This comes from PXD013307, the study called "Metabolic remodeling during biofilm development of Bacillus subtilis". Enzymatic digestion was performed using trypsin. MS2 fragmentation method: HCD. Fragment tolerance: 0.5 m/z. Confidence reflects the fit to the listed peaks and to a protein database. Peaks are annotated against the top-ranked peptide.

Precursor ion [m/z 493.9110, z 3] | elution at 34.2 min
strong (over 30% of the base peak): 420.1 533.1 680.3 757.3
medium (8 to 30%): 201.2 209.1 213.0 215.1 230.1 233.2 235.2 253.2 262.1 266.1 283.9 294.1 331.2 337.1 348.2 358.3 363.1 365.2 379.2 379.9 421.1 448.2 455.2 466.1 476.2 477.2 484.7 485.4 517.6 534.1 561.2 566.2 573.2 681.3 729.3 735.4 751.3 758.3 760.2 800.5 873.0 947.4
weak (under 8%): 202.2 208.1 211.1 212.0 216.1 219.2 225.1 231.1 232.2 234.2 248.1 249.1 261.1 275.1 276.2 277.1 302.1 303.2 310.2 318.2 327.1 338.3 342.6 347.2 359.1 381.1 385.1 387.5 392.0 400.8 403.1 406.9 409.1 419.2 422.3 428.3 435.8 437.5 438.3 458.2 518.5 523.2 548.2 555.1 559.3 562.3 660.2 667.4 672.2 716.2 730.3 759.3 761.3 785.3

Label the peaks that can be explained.
ion	m/z
y3 +MGR	363.1
y4 +G	420.1
y5 +I	533.1
y6 +F	680.3
y7 +A	751.3
b2 +AH	209.1
b3 +Q	337.1
b5 +TQ	566.2
b6 +Y	729.3
b6++	365.2
b8 +AF	947.4
b10++ +IG	559.3
y2-NH3	215.1
y4-NH3	403.1
b5-H2O	548.2
y5 M+1	534.1
y6 M+1	681.3
b6 M+1	730.3

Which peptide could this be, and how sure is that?
AHQTQYAFIGMGR (0.99)

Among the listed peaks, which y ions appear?
y3, y4, y5, y6 and y7.